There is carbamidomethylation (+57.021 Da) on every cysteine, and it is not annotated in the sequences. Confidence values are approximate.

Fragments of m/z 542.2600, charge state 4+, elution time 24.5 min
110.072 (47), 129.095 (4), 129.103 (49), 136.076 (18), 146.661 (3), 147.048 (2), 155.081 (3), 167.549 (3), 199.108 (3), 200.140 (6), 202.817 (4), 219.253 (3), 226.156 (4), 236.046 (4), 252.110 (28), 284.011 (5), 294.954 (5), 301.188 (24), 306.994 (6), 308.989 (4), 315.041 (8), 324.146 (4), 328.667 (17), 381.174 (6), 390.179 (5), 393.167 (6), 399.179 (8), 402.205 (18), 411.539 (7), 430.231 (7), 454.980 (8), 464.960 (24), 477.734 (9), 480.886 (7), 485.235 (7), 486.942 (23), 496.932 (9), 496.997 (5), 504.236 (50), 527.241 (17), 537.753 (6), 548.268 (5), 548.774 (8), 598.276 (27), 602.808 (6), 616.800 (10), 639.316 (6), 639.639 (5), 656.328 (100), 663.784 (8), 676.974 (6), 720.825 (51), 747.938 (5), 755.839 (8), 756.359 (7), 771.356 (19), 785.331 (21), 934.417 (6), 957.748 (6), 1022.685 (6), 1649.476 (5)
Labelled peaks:
* 301.19 = y(3)
* 430.23 = y(4)
* 656.33 = y(6)
* 328.67 = y(6) 2+
* 771.36 = y(7)
* 934.42 = y(8)
* 720.83 = y(13) 2+
* 480.89 = y(13) 3+
* 252.11 = b(2)
* 399.18 = b(3)
* 527.24 = b(4)
* 598.28 = b(5)
* 548.27 = b(10) 2+
* 616.80 = b(11) 2+
* 411.54 = b(11) 3+
* 755.84 = b(13) 2+
* 504.24 = b(13) 3+
* 129.10 = y(1)-H2O
* 226.16 = y(2)-H2O
* 663.78 = y(12)-NH3 2+
* 537.75 = precursor-H2O 4+
* 155.08 = int. GP
* 200.14 = int. AK
* 390.18 = int. NFQ
* 110.07 = Imm-H
* 136.08 = Imm-Y
Top candidate: HNFQAKPQSGHYDPEEGPK
ID confidence: secure
Elemental formula: C95H136N28O31
Monoisotopic mass: 2164.9926 Da
Mass error: +8.4 ppm
Explained intensity: 68%
Protein match: Meiosis-specific coiled-coil domain-containing protein MEIOC (MEIOC, A2RUB1)
Residues: 606-624
Measured neutral mass: 2165.011 Da

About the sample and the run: The sample under study is from Homo sapiens. Digestion was done with trypsin. Fragmentation method: HCD.